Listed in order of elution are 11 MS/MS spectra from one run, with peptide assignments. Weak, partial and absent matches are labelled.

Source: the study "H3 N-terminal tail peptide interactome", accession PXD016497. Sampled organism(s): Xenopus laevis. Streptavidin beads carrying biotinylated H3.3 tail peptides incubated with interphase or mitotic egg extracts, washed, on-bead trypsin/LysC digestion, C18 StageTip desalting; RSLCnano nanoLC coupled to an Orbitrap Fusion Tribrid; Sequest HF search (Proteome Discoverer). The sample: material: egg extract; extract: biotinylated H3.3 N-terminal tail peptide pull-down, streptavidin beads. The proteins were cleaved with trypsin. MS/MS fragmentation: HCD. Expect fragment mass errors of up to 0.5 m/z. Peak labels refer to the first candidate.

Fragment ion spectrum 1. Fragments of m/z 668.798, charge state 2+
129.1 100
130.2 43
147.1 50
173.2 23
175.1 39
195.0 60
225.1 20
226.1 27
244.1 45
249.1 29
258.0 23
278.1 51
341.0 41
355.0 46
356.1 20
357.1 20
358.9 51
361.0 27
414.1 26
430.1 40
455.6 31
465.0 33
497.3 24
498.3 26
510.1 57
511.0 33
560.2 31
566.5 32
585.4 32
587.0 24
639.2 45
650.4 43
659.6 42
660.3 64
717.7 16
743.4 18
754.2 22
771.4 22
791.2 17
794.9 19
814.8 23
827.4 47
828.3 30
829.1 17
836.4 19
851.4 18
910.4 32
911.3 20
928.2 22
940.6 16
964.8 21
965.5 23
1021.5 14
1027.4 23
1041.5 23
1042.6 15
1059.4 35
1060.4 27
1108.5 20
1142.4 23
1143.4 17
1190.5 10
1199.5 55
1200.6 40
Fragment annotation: 129.1: y1-H2O, 147.1: y1, 195.0: b2, 278.1: y2, 414.1: b8++, 465.0: b9++, 510.1: y4, 585.4: b6, 639.2: y5, 659.6: parent-H2O++, 827.4: b8, 828.3: b8 M+1, 836.4: y7-NH3, 910.4: b9-H2O, 911.3: b9-H2O M+1, 928.2: b9, 940.6: y8, 1027.4: y9, 1041.5: b10-H2O, 1042.6: b10-H2O M+1, 1059.4: b10, 1060.4: b10 M+1, 1142.4: y10, 1143.4: y10 M+1, 1190.5: b11, 1199.5: y11, 1200.6: y11 M+1
Call: HGDSSTLETMMK (0.99)

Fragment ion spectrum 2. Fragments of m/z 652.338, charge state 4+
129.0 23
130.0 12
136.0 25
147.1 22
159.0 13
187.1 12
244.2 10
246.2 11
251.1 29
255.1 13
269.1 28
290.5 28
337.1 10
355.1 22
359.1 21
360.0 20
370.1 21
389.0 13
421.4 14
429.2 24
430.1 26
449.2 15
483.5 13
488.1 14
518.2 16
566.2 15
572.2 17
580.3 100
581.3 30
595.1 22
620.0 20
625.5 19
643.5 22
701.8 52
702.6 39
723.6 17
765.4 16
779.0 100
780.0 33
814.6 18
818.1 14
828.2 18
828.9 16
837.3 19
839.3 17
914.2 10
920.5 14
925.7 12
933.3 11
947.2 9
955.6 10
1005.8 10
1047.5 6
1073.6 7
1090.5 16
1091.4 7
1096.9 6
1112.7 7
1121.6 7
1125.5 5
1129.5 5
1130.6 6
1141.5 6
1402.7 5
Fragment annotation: 136.0: imm Y, 251.1: b2, 269.1: y2, 290.5: y5++, 370.1: y3, 580.3: y5, 581.3: y5 M+1, 643.5: b19+++, 701.8: b13++, 779.0: b15++, 828.2: b16++, 837.3: y8, 839.3: b7, 914.2: b18++, 955.6: b19-H2O++, 1090.5: y11-NH3, 1091.4: y11-NH3 M+1, 1130.6: b9, 1402.7: b13
Call: LHSVHQHYQSAGGPGVNGTVPLTHI (0.99)

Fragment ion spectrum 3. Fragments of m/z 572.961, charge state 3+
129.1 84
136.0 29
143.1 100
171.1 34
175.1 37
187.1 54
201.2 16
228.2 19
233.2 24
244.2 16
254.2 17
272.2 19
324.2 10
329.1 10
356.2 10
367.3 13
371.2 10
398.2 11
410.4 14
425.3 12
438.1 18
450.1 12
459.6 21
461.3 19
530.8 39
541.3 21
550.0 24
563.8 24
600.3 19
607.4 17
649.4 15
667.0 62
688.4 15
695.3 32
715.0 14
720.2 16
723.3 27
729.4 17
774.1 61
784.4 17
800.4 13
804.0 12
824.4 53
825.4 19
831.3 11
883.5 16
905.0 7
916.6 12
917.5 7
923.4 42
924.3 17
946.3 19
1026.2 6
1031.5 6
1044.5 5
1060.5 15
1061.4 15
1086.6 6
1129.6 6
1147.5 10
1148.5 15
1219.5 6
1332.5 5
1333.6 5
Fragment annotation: 136.0: imm Y, 143.1: a2, 171.1: b2, 175.1: y1, 244.2: a3, 254.2: b3-H2O, 272.2: b3, 461.3: y4, 530.8: y9++, 667.0: y12++, 695.3: y6, 715.0: b14++, 723.3: y13++, 774.1: y14++, 824.4: y7, 825.4: y7 M+1, 923.4: y8, 924.3: y8 M+1, 1060.5: y9, 1129.6: y10-H2O, 1147.5: y10, 1332.5: y12, 1333.6: y12 M+1
Call: GITINASHVEYATANR (0.99)

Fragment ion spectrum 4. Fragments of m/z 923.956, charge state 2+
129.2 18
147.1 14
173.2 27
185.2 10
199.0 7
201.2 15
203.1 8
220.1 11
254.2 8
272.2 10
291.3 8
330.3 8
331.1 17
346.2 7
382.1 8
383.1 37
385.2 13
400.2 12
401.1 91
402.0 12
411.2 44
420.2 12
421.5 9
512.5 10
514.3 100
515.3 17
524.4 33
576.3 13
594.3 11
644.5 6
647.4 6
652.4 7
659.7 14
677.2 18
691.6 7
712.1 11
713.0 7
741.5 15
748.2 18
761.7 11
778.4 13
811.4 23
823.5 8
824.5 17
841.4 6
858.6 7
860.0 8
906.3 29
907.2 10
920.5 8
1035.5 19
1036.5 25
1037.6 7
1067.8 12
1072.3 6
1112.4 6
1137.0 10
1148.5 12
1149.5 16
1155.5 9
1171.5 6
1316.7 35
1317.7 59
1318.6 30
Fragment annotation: 147.1: y1, 173.2: a2, 201.2: b2, 346.2: y3, 385.2: b4-H2O, 514.3: b5-NH3, 515.3: b5-NH3 M+1, 576.3: y5, 647.4: y6, 920.5: y9, 1035.5: y10, 1148.5: y11, 1316.7: y13
Call: SLSDQPAIDTATATEQAK (0.99)

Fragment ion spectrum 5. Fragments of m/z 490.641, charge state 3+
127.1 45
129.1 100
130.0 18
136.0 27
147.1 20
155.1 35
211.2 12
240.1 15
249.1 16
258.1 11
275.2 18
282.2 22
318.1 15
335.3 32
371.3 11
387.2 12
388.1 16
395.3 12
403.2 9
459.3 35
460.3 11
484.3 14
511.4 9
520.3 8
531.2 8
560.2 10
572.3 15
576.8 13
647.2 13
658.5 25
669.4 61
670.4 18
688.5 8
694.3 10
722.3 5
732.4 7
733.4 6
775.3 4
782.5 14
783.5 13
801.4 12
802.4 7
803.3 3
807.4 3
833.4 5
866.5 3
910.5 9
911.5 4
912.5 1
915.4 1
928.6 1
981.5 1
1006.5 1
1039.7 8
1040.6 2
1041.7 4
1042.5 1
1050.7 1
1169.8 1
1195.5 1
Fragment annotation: 127.1: a2, 129.1: y1-H2O, 136.0: imm Y, 147.1: y1, 155.1: b2, 258.1: y2-NH3, 275.2: y2, 318.1: b3, 335.3: y6++, 371.3: y3-NH3, 403.2: a4, 459.3: y4, 460.3: y4 M+1, 511.4: y9-H2O++, 520.3: y9++, 560.2: b5, 572.3: y5, 576.8: y10++, 658.5: y11++, 669.4: y6, 670.4: y6 M+1, 688.5: b6, 782.5: y7, 801.4: b7, 802.4: b7 M+1, 910.5: y8, 911.5: y8 M+1, 1039.7: y9, 1040.6: y9 M+1
Call: GPYLEKLPIALKK (0.99)

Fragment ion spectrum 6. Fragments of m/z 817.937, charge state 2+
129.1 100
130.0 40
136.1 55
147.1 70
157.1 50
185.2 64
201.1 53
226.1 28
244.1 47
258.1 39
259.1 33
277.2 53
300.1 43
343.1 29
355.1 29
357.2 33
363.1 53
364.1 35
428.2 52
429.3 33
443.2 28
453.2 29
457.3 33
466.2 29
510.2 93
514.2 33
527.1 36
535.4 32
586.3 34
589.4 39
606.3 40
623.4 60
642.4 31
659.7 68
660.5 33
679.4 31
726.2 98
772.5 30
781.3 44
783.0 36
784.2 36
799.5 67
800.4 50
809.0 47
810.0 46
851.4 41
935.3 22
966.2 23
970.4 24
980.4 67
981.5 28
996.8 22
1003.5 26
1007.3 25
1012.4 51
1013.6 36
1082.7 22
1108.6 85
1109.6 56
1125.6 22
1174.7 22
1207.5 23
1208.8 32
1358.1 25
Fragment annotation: 129.1: y1-H2O, 147.1: y1, 157.1: a2, 185.2: b2, 300.1: b3, 363.1: y3, 428.2: b4, 510.2: y4, 527.1: b5, 623.4: y5, 809.0: parent-H2O++, 851.4: y7, 980.4: y8, 981.5: y8 M+1, 1012.4: b9, 1013.6: b9 M+1, 1108.6: y9, 1109.6: y9 M+1, 1125.6: b10, 1207.5: y10
Call: ALDQVKEEVIFSEK (0.99)

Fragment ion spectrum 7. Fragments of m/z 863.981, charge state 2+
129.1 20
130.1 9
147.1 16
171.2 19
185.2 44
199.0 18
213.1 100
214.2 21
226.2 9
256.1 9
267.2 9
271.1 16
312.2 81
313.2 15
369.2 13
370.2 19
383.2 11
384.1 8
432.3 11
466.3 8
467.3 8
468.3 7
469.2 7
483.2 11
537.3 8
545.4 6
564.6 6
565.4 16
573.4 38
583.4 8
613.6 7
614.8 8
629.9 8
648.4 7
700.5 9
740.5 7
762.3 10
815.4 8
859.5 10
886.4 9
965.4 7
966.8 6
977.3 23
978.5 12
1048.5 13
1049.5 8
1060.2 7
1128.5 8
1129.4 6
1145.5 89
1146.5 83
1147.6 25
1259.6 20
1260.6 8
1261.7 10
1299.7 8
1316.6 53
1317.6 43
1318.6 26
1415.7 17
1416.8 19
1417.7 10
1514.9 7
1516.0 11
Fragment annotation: 129.1: y1-H2O, 147.1: y1, 185.2: a2, 213.1: b2, 312.2: b3, 383.2: a4, 432.3: y4, 468.3: b5, 545.4: y5, 565.4: b6-NH3, 573.4: y11++, 648.4: y6, 762.3: y7, 965.4: b10, 977.3: y9, 978.5: y9 M+1, 1048.5: y10, 1049.5: y10 M+1, 1128.5: y11-NH3, 1129.4: y11-NH3 M+1, 1145.5: y11, 1259.6: y12, 1260.6: y12 M+1, 1316.6: y13, 1317.6: y13 M+1, 1415.7: y14, 1416.8: y14 M+1, 1514.9: y15
Call: VIVVGNPANTNCLTALK (0.99)

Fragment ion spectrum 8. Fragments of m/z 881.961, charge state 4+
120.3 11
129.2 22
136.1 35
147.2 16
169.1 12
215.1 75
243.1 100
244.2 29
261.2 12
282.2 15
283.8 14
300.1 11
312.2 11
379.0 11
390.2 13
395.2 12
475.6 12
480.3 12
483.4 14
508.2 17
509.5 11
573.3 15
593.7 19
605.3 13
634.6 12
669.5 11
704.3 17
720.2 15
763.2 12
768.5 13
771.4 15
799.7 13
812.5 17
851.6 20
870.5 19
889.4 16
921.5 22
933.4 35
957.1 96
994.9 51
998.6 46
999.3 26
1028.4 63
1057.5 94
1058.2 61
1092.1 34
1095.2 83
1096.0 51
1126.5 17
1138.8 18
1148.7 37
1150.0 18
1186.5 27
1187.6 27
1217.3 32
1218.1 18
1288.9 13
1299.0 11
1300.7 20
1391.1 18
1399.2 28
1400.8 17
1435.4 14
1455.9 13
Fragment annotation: 129.2: y1-H2O, 136.1: imm Y, 147.2: y1, 215.1: a2, 243.1: b2, 771.4: y14++, 921.5: y17++, 933.4: y25+++, 957.1: y26+++, 994.9: y27+++, 1028.4: b19++ or y28+++, 1057.5: y29+++, 1092.1: y20++, 1095.2: y30+++, 1148.7: y21++, 1217.3: y22++, 1299.0: y23++, 1399.2: y25++
Call: IEISTIASNYHLEVNPSDAGNSDRVVIQELLK (0.90)

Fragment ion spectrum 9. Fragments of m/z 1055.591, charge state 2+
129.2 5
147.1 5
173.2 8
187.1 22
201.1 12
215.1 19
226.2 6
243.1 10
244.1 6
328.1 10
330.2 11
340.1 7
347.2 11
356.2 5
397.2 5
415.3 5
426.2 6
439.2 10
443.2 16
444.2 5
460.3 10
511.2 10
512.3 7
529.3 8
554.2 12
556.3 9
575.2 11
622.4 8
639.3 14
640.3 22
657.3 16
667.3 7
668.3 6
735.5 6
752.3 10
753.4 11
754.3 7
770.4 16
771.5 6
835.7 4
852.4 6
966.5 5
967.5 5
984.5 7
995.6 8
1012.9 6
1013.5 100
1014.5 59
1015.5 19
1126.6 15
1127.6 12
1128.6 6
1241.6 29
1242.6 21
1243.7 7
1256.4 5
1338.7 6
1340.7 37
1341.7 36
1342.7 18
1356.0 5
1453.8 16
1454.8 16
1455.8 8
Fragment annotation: 129.2: y1-H2O, 147.1: y1, 187.1: a2, 215.1: b2, 243.1: y2-NH3, 328.1: b3, 330.2: y3-NH3, 347.2: y3, 397.2: b4-H2O, 415.3: b4, 443.2: y4-NH3, 444.2: y4-NH3 M+1, 460.3: y4, 511.2: b5-H2O, 529.3: b5, 575.2: y5, 639.3: b6-H2O, 640.3: b6-NH3, 657.3: b6, 752.3: b7-H2O, 753.4: b7-NH3, 770.4: b7, 852.4: b8-NH3, 966.5: b9-H2O, 984.5: b9, 995.6: y9-H2O, 1013.5: y9, 1014.5: y9 M+1, 1126.6: y10, 1127.6: y10 M+1, 1241.6: y11, 1242.6: y11 M+1, 1340.7: y12, 1341.7: y12 M+1, 1453.8: y13, 1454.8: y13 M+1
Call: TILSNQIVDIPQNVDISLK (0.99)

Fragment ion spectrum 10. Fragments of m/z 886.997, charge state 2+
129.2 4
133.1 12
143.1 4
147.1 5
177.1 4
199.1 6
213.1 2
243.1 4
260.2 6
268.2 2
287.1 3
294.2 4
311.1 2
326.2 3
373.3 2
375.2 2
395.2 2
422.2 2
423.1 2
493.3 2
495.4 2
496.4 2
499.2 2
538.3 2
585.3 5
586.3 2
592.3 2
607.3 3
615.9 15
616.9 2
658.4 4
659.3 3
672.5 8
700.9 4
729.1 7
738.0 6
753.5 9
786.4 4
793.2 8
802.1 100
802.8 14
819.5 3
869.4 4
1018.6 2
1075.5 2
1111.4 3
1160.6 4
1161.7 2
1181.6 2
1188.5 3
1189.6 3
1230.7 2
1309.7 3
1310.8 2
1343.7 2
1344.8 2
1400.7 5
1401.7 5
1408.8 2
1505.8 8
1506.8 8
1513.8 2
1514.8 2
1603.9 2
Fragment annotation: 129.2: y1-H2O, 147.1: y1, 658.4: y6, 672.5: b6, 753.5: b7-H2O, 786.4: y7, 869.4: b8-NH3
Call: QMLAEVVDTKVDAILK (0.85); alternatively AARYPLGNKSDQVILK (0.05)
The fragments do not clearly separate these candidates.

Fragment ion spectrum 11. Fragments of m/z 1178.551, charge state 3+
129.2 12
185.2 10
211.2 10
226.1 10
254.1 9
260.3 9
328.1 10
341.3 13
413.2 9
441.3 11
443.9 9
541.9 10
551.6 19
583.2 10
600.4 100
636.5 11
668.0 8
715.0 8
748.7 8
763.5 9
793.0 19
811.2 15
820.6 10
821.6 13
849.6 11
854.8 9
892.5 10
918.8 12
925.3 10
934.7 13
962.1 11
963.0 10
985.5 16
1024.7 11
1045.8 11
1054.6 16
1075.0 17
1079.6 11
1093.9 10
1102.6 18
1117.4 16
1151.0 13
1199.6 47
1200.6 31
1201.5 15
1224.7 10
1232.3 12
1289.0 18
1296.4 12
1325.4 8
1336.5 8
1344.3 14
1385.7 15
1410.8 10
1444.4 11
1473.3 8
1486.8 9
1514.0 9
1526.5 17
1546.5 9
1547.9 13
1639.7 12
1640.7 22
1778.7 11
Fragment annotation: 341.3: b4, 600.4: y11++, 763.5: y7, 820.6: y15++, 854.8: b17++, 892.5: y8, 962.1: y18++, 985.5: b10, 1102.6: y10, 1199.6: y11, 1200.6: y11 M+1, 1410.8: y13-NH3, 1639.7: y15
Call: LGLGIDDDDAPIEEASPSVPDDIPPLEGEEDASR (0.60)